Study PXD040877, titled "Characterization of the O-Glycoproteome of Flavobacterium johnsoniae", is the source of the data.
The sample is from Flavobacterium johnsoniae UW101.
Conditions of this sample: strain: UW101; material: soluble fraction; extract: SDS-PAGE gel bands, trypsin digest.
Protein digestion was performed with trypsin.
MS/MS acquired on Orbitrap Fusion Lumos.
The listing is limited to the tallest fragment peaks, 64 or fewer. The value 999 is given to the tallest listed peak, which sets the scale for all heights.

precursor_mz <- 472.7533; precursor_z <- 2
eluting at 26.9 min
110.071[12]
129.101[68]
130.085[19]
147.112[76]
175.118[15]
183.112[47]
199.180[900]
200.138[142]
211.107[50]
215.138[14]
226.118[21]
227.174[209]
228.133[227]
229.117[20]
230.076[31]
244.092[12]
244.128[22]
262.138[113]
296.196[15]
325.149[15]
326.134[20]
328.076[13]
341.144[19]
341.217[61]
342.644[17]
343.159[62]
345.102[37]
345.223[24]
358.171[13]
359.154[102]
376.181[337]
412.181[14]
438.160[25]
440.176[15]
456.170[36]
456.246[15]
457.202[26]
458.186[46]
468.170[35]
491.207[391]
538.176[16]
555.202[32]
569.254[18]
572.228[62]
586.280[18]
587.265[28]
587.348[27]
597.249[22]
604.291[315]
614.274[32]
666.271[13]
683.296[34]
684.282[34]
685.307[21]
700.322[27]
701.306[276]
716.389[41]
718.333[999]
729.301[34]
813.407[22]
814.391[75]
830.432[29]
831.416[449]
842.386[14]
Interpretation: ILNLDNDK
Estimated confidence: 0.99
Molecular formula: C40H69N11O15; Theoretical neutral mass: 943.4975 Da; Share of listed intensity explained: 86%; From protein: acetyl-CoA C-acetyltransferase (Fjoh_4612, A5FB08); Location: 329-336; Protein's organism: Flavobacterium johnsoniae; Measured neutral mass: 943.492 Da; Stretches of unproven order: none
Fragment assignments:
- 129.101: y1-H2O
- 130.085: y1-NH3
- 147.112: y1
- 199.180: a2
- 200.138: int LN-CO
- 227.174: b2
- 228.133: int LN
- 229.117: int LD
- 230.076: int DN
- 244.128: y2-H2O
- 262.138: y2
- 341.217: b3
- 343.159: int NLD
- 345.102: int DND
- 358.171: y3-H2O
- 359.154: y3-NH3
- 376.181: y3
- 456.246: int LNLD
- 457.202: int NLDN
- 458.186: int LDND
- 491.207: y4
- 586.280: y5-H2O
- 587.265: y5-NH3
- 604.291: y5
- 700.322: y6-H2O
- 701.306: y6-NH3
- 718.333: y6
- 813.407: y7-H2O
- 814.391: y7-NH3
- 831.416: y7